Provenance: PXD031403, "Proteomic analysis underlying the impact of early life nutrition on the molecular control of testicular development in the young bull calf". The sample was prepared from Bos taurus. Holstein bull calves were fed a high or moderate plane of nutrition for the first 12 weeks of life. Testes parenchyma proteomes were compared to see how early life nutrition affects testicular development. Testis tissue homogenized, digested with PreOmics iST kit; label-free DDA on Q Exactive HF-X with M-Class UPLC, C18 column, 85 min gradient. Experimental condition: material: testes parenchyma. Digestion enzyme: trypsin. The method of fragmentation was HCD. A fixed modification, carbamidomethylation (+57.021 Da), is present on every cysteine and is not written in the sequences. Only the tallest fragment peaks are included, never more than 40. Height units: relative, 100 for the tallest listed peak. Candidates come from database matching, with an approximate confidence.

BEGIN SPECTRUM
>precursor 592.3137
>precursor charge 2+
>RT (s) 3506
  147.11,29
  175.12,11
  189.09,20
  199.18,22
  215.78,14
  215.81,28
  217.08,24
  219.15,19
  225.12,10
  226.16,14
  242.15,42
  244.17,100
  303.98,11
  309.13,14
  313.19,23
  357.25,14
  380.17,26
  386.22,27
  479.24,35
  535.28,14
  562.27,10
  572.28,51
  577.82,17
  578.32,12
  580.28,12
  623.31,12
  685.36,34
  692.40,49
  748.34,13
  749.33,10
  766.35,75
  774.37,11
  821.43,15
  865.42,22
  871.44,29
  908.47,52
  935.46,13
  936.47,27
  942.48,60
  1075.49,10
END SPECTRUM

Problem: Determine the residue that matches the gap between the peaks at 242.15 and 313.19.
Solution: The peaks are 71.04 apart, matching alanine (A) with residue mass 71.04.

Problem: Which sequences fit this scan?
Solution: LQAWLGEPGGR, probability 99%

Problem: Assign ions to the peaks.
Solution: 942.48: y(9), 572.28: y(6), 242.15: b(2), 685.36: y(7), 871.44: y(8), 386.22: y(4), 313.19: b(3), 935.46: b(9)-NH3, 175.12: y(1), 225.12: b(2)-NH3
Apparently also in the isolation window: NGHAVTEGVSETSFLPK (3+), giving 147.11: y(1), 244.17: y(2), 309.13: b(3), 357.25: y(3), 380.17: b(4), 479.24: b(5), 580.28: b(6), 692.40: y(6), 766.35: b(8), 865.42: b(9), 908.47: y(8)